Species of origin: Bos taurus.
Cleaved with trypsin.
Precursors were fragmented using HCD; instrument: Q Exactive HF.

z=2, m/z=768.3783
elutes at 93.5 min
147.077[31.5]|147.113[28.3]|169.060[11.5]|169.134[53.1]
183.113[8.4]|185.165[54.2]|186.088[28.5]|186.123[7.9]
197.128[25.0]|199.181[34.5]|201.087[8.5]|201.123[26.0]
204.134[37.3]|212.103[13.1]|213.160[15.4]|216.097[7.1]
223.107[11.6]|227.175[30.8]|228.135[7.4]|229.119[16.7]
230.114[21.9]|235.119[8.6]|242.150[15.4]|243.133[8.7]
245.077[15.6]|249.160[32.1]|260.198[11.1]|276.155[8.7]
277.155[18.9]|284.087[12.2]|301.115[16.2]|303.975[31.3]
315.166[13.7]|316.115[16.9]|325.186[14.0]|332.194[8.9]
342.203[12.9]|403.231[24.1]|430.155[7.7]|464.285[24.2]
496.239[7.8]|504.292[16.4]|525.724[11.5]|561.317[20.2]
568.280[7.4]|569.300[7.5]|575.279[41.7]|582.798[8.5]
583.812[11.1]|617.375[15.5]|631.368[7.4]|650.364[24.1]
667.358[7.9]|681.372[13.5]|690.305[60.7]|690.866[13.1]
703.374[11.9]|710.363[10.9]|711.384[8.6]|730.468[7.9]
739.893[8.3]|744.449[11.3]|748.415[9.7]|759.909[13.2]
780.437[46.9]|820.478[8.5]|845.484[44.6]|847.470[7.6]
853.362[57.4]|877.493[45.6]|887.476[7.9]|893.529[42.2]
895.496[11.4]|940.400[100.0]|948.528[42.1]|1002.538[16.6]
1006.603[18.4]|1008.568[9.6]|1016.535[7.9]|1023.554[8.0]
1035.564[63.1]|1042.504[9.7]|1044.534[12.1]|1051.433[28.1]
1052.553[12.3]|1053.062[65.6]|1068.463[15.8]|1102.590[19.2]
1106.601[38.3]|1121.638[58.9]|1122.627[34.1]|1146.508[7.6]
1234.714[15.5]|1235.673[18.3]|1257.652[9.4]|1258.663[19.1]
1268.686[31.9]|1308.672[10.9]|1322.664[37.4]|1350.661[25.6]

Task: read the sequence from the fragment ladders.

Neutral precursor mass: 1534.742 Da, from m/z 768.3783 at charge 2+.

From the C-terminus, the y series, with water plus one proton (19.018) as its origin:
y1 147.113: +128.095 = K
y2 260.198: +113.085 = L/I
y4 464.285: +204.087 = a gap that may be F + G (this step gives no order)
y5 650.364: +186.079 = W
y7 820.478: +170.114 = a gap that may be A + V, or G + L/I (this step gives no order)
y8 877.493: +57.015 = G
y9 948.528: +71.035 = A
y10 1035.564: +87.036 = S
y11 1106.601: +71.037 = A
y13 1350.661: +244.060 = a gap that may be D + E (this step gives no order)
From the last y ion up to MH+: 185.09 = a gap that may be A + N, or G + Q (this step gives no order)

b ladder, read from the N-terminal end, beginning with a proton (1.007):
b2 186.088: +185.081 = a gap that may be A + N, or G + Q (this step gives no order)
b3 301.115: +115.027 = D
b4 430.155: +129.040 = E

These steps get as far as [185.081 Da]DEASAG[170.114 Da]W[204.087 Da]LK, leaving the gaps open. Any L could be I.

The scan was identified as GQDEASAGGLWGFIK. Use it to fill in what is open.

Gap 185.081 -> GQ (185.080)
Gap 170.114 -> GL (170.106)
Gap 204.087 -> GF (204.090)
Whole peptide: calculated 1534.742 Da, measured 1534.742.

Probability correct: 99%
Explained peaks:
y(1): 147.113
y(2): 260.198
y(4): 464.285
y(5): 650.364
y(7): 820.478
y(8): 877.493
y(9): 948.528
y(10): 1035.564
y(11): 1106.601
y(13): 1350.661
b(2): 186.088
b(3): 301.115
b(4): 430.155
b(2)-NH3: 169.060
b(3)-NH3: 284.087